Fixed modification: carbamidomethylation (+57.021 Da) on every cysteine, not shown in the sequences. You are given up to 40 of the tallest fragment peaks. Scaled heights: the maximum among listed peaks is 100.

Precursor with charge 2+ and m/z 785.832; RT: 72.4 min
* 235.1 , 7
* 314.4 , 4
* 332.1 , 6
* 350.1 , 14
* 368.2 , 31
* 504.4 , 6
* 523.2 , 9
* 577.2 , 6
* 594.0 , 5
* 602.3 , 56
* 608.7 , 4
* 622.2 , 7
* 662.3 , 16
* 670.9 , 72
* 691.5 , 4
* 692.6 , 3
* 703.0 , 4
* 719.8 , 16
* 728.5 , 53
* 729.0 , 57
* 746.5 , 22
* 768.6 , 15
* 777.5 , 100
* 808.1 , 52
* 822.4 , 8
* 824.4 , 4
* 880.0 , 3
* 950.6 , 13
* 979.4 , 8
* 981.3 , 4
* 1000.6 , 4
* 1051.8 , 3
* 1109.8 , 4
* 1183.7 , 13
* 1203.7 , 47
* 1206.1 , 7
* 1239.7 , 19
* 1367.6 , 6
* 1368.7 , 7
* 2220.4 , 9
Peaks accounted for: 332.1 = y3, 691.5 = y6, 822.4 = y7, 950.6 = y8, 1203.7 = y11, 602.3 = y11++, 670.9 = y12++, 728.5 = y13++, 368.2 = b3, 979.4 = b9, 1239.7 = b11, 1367.6 = b12, 314.4 = y3-H2O, 719.8 = y13-H2O++, 350.1 = b3-H2O, 504.4 = b5-H2O, 662.3 = y12-H2O++ or y12-NH3++
Proposed sequence: DDHPGVQMVMEQGK
Probability correct: 0.99
Next best: -
Modified residues: none | Formula: C64H103N19O23S2 | Calculated monoisotopic mass: 1569.6916 Da | Matched intensity: 52% | Bond coverage: 9 of 13 | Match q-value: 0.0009 | Protein: sulfate adenylyltransferase (sat, A0A975BEK4)

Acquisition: The sample was obtained from Desulfonema limicola str. Jadebusen. Recorded for this sample: strain: Jadebusen; material: cells; extract: whole-cell urea/thiourea lysate, tryptic in-solution digest (shotgun). The digest was prepared with trypsin. MS instrument: Bruker Daltonics amaZon series. Fragment m/z values are accurate only to about 0.5.